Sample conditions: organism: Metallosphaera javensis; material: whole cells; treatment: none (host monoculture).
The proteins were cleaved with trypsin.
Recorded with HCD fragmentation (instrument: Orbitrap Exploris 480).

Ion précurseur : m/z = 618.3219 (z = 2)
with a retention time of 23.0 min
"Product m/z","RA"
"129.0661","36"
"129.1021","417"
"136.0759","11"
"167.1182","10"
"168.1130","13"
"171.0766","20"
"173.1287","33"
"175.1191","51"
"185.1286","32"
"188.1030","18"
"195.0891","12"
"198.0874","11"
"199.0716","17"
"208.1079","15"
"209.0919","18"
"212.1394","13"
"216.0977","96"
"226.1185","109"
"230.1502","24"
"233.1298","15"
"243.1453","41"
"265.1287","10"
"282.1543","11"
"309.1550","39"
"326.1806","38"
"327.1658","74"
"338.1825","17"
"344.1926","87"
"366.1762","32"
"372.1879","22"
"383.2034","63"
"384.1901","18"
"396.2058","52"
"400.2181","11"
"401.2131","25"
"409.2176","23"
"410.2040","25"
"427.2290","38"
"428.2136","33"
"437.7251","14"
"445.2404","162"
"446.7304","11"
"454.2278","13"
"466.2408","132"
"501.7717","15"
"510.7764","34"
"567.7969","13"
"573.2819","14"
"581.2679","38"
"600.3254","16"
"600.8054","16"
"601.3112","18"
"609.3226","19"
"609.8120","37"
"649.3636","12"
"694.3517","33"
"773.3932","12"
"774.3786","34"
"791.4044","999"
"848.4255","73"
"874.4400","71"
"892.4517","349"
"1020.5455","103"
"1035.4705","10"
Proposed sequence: TNKTPLDQYR (confidence 99%)
PTMs: none
Elemental formula: C53H86N16O18
Monoisotopic mass: 1234.6306 Da
Precursor error: -1.1 ppm
Backbone bonds with an ion: 9 of 9
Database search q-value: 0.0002
Measured neutral mass: 1234.629 Da
Order not fixed by the main ion series: none
Peaks accounted for:
* 175.1191 = y(1)
* 338.1825 = y(2)
* 466.2408 = y(3)
* 581.2679 = y(4)
* 694.3517 = y(5)
* 791.4044 = y(6)
* 396.2058 = y(6)++
* 892.4517 = y(7)
* 446.7304 = y(7)++
* 1020.5455 = y(8)
* 510.7764 = y(8)++
* 567.7969 = y(9)++
* 216.0977 = b(2)
* 344.1926 = b(3)
* 445.2404 = b(4)
* 773.3932 = y(6)-H2O
* 774.3786 = y(6)-NH3
* 874.4400 = y(7)-H2O
* 437.7251 = y(7)-H2O++
* 501.7717 = y(8)-H2O++
* 198.0874 = b(2)-H2O
* 199.0716 = b(2)-NH3
* 326.1806 = b(3)-H2O
* 327.1658 = b(3)-NH3
* 427.2290 = b(4)-H2O
* 428.2136 = b(4)-NH3
* 188.1030 = a(2)
* 609.3226 = precursor-H2O++
* 609.8120 = precursor-NH3++
* 212.1394 = internal KT-H2O
* 230.1502 = internal KT
* 243.1453 = internal NK
* 454.2278 = internal PLDQ
* 136.0759 = Imm-Y